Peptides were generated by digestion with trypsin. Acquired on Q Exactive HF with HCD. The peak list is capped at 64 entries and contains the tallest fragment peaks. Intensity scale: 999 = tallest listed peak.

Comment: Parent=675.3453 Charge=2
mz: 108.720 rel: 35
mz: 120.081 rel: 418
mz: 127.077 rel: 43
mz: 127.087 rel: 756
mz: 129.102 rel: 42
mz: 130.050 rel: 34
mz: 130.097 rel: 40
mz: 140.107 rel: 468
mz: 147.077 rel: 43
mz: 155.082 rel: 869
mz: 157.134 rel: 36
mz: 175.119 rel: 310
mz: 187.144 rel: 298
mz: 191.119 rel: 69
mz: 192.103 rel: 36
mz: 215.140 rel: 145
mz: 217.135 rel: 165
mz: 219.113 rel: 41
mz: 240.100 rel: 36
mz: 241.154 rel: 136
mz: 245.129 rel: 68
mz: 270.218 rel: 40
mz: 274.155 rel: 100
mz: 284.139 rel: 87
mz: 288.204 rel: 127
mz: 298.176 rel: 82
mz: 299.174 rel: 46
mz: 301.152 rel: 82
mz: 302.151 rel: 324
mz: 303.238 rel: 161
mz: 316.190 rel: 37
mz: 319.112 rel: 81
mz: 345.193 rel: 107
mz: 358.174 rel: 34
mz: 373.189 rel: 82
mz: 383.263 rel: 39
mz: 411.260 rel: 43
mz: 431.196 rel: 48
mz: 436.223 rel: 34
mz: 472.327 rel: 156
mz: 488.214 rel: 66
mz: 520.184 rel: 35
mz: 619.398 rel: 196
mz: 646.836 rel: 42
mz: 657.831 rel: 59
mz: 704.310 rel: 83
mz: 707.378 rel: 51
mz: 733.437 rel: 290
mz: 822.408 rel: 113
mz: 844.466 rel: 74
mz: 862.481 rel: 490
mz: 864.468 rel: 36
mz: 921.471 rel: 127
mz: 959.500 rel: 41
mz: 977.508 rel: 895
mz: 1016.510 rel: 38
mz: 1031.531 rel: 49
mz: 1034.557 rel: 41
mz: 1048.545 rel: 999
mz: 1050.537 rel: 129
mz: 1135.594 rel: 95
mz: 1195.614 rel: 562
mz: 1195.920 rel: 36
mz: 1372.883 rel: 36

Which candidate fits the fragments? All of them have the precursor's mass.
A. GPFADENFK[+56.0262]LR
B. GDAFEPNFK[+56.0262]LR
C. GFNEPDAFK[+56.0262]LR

Option A: GPFADENFK[+56.0262]LR.

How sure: good, 90%
Annotation: 120.08 (F immonium), 127.09 (a2), 155.08 (b2), 175.12 (y1), 191.12 (internal-FA-CO), 217.14 (internal-PF-CO), 219.11 (internal-FA), 245.13 (internal-PF), 274.16 (a3), 284.14 (b3-H2O), 288.20 (y2), 302.15 (b3), 345.19 (a4), 373.19 (b4), 431.20 (internal-PFAD), 472.33 (y3), 488.21 (b5), 619.40 (y4), 646.84 (y10 2+), 733.44 (y5), 844.47 (y6-H2O), 862.48 (y6), 959.50 (y7-H2O), 977.51 (y7), 1048.55 (y8), 1195.61 (y9)